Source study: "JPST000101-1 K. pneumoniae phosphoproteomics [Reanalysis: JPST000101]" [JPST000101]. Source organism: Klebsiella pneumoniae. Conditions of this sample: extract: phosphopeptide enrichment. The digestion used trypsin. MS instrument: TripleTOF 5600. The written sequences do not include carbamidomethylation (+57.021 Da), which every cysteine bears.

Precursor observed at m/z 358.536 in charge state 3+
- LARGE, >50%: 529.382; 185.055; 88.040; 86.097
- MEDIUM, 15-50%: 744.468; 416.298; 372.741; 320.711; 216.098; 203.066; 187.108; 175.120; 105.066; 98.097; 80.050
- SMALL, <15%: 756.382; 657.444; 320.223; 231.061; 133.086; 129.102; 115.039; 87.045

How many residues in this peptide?
It has 9 residues.

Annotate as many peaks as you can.
y1 = 175.12, y3 = 416.30, y4 = 529.38, y5 = 657.44, y6 = 744.47, y6^2 = 372.74, b2 = 231.06, y5-17^2 = 320.71, a1 = 88.04, a2 = 203.07, internal VS = 187.11, internal SQ = 216.10, immonium L/I = 86.10

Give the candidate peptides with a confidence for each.
DDVSQIIKR, 99%

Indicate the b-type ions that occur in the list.
b2.

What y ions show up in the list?
y1, y3, y4, y5 and y6.

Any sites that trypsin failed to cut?
Yes: after K8 (1 in all).